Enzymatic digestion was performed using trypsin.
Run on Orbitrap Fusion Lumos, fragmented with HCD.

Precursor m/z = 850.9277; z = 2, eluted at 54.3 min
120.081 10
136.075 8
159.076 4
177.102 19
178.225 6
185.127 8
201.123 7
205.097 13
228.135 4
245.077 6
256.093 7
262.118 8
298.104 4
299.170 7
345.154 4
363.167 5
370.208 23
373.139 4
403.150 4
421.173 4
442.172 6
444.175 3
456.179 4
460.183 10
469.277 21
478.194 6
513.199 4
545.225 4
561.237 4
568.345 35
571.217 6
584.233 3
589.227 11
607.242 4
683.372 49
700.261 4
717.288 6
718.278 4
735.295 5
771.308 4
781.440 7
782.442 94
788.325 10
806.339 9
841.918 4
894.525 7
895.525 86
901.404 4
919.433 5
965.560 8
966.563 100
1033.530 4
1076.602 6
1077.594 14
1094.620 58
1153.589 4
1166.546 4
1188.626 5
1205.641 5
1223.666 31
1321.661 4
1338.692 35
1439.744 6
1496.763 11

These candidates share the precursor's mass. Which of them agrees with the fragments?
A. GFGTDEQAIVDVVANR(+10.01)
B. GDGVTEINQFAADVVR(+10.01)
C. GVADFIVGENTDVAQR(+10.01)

Candidate A, GFGTDEQAIVDVVANR(+10.01). The counts of b and y ions that match are 21 for A, 1 for B and 2 for C.

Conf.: 99%
Matched peaks:
185.127: y1
299.170: y2
370.208: y3
469.277: y4
568.345: y5
683.372: y6
782.442: y7
895.525: y8
966.563: y9
1094.620: y10
1223.666: y11
1338.692: y12
1439.744: y13
1496.763: y14
205.097: b2
262.118: b3
363.167: b4
478.194: b5
607.242: b6
735.295: b7
806.339: b8
1076.602: y10-H2O
1077.594: y10-NH3
1321.661: y12-NH3
345.154: b4-H2O
460.183: b5-H2O
589.227: b6-H2O
717.288: b7-H2O
788.325: b8-H2O
901.404: b9-H2O
177.102: a2
841.918: p-H2O++
159.076: GT internal
245.077: DE internal
373.139: DEQ internal
421.173: FGTD internal
444.175: DEQA internal
120.081: imm. F